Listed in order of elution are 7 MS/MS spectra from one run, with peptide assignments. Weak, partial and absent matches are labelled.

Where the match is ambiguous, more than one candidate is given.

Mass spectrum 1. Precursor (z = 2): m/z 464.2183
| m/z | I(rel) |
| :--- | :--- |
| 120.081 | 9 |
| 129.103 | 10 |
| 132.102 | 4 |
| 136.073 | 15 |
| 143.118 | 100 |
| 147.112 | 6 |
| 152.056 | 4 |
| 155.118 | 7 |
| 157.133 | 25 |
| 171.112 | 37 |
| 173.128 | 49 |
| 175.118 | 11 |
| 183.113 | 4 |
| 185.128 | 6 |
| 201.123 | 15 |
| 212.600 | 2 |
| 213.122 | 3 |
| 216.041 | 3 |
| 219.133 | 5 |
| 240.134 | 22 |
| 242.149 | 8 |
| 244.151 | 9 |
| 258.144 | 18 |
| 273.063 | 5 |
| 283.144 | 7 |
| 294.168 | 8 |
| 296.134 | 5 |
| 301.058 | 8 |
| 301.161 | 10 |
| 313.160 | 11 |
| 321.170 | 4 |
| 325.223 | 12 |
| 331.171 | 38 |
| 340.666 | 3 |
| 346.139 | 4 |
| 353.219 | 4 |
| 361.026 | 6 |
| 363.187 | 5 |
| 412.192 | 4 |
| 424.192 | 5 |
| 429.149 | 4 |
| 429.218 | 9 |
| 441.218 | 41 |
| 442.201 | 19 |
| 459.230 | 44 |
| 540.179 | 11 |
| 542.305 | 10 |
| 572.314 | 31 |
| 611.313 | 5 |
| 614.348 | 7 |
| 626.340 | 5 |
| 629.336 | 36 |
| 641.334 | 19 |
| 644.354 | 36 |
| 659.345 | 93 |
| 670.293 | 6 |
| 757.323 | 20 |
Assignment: GLSLQSS[Phospho]R
Match confidence: toss-up
Also possible: GLSLQS[Phospho]SR - toss-up
Matched peaks for the leading candidate: a2 (143.118) | b2 (171.112) | internal-LS-CO (173.128) | y1 (175.118) | internal-LS-H2O (183.113) | internal-LS (201.123) | b3-H2O (240.134) | internal-LQ (242.149) | b3 (258.144) | y3-H3PO4 (331.171) | b4-H2O (353.219) | y3 (429.149) | y4-H3PO4 (459.230) | y4-NH3 (540.179) | y5-H3PO4 (572.314) | y6-H3PO4 (659.345) | y5 (670.293) | y6 (757.323)

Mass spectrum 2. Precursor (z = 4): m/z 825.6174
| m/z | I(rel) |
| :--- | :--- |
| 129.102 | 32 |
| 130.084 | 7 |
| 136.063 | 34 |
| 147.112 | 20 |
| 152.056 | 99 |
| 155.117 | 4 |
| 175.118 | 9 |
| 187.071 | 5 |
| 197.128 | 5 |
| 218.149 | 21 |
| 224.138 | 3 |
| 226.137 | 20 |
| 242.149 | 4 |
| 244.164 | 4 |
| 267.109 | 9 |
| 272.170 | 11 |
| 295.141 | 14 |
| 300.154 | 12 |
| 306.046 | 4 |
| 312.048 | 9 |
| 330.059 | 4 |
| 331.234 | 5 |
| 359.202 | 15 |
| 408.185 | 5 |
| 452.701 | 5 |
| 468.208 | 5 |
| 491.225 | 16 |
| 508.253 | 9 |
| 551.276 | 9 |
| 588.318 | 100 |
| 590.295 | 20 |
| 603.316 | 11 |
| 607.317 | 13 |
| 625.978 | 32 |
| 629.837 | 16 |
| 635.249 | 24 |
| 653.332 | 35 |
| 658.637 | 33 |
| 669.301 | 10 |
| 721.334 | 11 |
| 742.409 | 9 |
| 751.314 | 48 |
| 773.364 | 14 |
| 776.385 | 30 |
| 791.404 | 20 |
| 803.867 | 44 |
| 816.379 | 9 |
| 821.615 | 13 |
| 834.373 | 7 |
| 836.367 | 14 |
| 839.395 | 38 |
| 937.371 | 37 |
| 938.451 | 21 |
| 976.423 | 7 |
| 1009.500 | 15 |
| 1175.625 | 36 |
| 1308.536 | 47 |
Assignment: QLEHVMDSAAEDPQS[Phospho]PKT[Phospho]PPHFQTHLAK
Match confidence: toss-up
Also possible: QLEHVMDS[Phospho]AAEDPQSPKT[Phospho]PPHFQTHLAK - long shot
Matched peaks for the leading candidate: y1-H2O (129.102) | y1-NH3 (130.084) | y1 (147.112) | y2 (218.149) | b2-H2O (224.138) | y4-NH3(2+) (226.137) | b2 (242.149) | internal-EH (267.109) | y3 (331.234) | b4-NH3 (491.225) | b4 (508.253) | y10(2+) (588.318) | b5-NH3 (590.295) | b5 (607.317) | y11-H3PO4(2+) (629.837) | y16(3+) (658.637) | b6-NH3 (721.334) | y13-H3PO4(2+) (742.409) | y13(2+) (791.404) | b7-NH3 (836.367) | y16-H3PO4(2+) (938.451) | y10 (1175.625) | b12-H2O (1308.536)

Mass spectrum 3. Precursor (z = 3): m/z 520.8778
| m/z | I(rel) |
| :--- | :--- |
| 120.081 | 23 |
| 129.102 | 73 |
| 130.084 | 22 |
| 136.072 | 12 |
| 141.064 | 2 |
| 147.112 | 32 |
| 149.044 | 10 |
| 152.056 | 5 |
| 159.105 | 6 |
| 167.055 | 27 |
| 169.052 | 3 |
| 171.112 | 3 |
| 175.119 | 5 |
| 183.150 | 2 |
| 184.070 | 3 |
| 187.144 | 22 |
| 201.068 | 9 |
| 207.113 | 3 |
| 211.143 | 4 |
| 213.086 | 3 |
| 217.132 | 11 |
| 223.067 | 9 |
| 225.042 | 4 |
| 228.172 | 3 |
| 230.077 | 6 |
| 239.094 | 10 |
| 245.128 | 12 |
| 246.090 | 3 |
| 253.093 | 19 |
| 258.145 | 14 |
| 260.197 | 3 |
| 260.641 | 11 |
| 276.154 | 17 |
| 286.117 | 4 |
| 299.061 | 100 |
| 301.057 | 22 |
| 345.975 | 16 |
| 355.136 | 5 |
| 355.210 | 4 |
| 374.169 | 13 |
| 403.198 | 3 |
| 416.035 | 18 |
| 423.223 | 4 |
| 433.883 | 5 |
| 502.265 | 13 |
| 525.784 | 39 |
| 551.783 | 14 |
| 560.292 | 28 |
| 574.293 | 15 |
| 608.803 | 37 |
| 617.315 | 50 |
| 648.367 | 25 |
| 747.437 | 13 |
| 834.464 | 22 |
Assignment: MNS[Phospho]S[Phospho]FSVKPFEK
Match confidence: near certain
Also possible: none found
Matched peaks: F immonium (120.081) | y1-H2O (129.102) | y1-NH3 (130.084) | y1 (147.112) | b2 (246.090) | y2-H2O (258.145) | y4(2+) (260.641) | y2 (276.154) | internal-PFE (374.169) | y3 (423.223) | y4-H2O (502.265) | y9-H3PO4(2+) (525.784) | y5 (648.367) | y6 (747.437) | y7 (834.464)

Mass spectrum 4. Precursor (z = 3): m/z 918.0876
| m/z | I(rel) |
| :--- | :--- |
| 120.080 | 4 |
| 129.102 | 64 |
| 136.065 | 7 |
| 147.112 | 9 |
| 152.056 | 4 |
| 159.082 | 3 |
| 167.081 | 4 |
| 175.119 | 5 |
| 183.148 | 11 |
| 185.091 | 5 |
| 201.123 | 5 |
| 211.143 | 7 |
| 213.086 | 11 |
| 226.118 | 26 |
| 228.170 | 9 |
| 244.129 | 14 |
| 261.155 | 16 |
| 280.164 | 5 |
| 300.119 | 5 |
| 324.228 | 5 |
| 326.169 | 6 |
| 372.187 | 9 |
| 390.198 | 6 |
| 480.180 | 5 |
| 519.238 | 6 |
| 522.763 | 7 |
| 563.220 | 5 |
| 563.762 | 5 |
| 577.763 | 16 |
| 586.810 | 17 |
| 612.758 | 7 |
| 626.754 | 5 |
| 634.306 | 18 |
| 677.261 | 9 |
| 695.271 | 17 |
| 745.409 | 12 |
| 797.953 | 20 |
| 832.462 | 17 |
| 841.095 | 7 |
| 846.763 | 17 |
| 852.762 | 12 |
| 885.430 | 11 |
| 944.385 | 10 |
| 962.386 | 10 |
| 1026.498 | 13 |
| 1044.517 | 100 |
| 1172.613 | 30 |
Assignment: TGS[Phospho]DHTNPTS[Phospho]PLLVKPSDLLEENK
Match confidence: toss-up
Also possible: T[Phospho]GSDHTNPTS[Phospho]PLLVKPSDLLEENK - long shot; TGSDHT[Phospho]NPTS[Phospho]PLLVKPSDLLEENK - long shot
Matched peaks for the leading candidate: y1-H2O (129.102) | y1 (147.112) | internal-PS-H2O (167.081) | internal-PL-CO (183.148) | internal-PS (185.091) | internal-PL (211.143) | internal-VK (228.170) | y2-NH3 (244.129) | y2 (261.155) | internal-PSD (300.119) | internal-PLL (324.228) | y3-H2O (372.187) | y3 (390.198) | b5-H3PO4 (480.180) | y4 (519.238) | y9(2+) (522.763) | y10(2+) (586.810) | b7-H3PO4 (695.271) | y6 (745.409) | y14(2+) (797.953) | y15-H3PO4(2+) (832.462) | precursor-H3PO4(3+) (885.430) | y9-H2O (1026.498) | y9 (1044.517) | y10 (1172.613)

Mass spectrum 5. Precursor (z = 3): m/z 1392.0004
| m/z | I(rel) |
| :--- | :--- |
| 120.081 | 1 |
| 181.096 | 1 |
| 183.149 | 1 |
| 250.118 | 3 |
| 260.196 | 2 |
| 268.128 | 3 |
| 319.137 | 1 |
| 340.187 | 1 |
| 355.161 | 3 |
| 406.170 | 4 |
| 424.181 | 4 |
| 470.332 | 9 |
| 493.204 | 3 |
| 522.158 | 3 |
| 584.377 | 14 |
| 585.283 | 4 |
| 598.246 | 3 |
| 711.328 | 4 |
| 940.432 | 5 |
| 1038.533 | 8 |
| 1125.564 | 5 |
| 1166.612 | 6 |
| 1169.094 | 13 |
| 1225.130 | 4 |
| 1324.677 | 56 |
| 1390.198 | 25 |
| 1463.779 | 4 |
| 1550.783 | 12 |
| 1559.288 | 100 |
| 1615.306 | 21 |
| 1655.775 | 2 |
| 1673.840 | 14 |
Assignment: SSS[Phospho]PTSSLTQPIEMPTLSSSPTEERPTVGPGQQDNPLLK
Match confidence: toss-up
Also possible: SS[Phospho]SPTSSLTQPIEMPTLSSSPTEERPTVGPGQQDNPLLK - long shot; S[Phospho]SSPTSSLTQPIEMPTLSSSPTEERPTVGPGQQDNPLLK - long shot
Matched peaks for the leading candidate: y2 (260.196) | internal-PIE (340.187) | y4 (470.332) | b5-H2O (522.158) | y5 (584.377) | y19(2+) (1038.533) | y21(2+) (1125.564) | y11 (1166.612) | y22(2+) (1169.094) | y25(2+) (1324.677) | y26(2+) (1390.198) | y14 (1463.779) | y29-H2O(2+) (1550.783) | y30-NH3(2+) (1615.306)

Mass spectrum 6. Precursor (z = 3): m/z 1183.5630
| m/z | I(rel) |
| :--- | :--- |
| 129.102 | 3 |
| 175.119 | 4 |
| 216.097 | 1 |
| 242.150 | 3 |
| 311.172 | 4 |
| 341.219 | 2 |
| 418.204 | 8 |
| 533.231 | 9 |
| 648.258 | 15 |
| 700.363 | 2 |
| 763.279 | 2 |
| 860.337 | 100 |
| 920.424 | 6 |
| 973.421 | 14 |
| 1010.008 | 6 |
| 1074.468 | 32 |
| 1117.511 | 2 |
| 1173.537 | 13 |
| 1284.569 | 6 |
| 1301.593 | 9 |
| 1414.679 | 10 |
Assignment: KINSS[Phospho]PNVNTTASGVEDLNIIQVTIPDDDNER
Match confidence: likely
Also possible: KINS[Phospho]SPNVNTTASGVEDLNIIQVTIPDDDNER - long shot
Matched peaks for the leading candidate: y1 (175.119) | internal-NT (216.097) | internal-IQ (242.150) | internal-PNV (311.172) | internal-LNI (341.219) | y3 (418.204) | y4 (533.231) | y5 (648.258) | y6 (763.279) | y7 (860.337) | b8 (920.424) | y8 (973.421) | y9 (1074.468) | b10-H2O (1117.511) | y10 (1173.537) | y11-NH3 (1284.569) | y11 (1301.593) | y12 (1414.679)

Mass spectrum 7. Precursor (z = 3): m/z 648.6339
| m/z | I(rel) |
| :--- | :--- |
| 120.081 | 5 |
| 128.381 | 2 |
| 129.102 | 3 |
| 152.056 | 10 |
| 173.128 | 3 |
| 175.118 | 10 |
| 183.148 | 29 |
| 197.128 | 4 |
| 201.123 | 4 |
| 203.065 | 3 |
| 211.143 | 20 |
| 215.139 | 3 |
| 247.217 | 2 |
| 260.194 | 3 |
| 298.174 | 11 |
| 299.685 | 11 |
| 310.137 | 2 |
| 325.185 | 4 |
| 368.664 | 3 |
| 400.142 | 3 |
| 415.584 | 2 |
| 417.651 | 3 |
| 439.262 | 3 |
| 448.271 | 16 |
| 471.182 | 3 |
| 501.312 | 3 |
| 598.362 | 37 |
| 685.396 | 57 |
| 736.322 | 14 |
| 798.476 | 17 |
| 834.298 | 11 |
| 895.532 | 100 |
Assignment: SDS[Phospho]QASLT[Phospho]VPLSPQVVR
Match confidence: toss-up
Also possible: SDS[Phospho]QAS[Phospho]LTVPLSPQVVR - long shot; SDSQAS[Phospho]LT[Phospho]VPLSPQVVR - long shot
Matched peaks for the leading candidate: internal-SL-CO (173.128) | y1 (175.118) | internal-PL-CO (183.148) | internal-VP (197.128) | internal-SL (201.123) | b2 (203.065) | internal-PL (211.143) | internal-PLS (298.174) | y5(2+) (299.685) | internal-PQV (325.185) | b4-H3PO4 (400.142) | y8-H2O(2+) (439.262) | y8(2+) (448.271) | b5-H3PO4 (471.182) | y4 (501.312) | y5 (598.362) | y6 (685.396) | y7 (798.476) | y8 (895.532)

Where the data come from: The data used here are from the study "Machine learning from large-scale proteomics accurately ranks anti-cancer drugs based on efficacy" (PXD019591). The sample was obtained from Homo sapiens. Conditions of this sample: material: cancer cell line. Cleaved with trypsin. Spectra from Q Exactive Plus.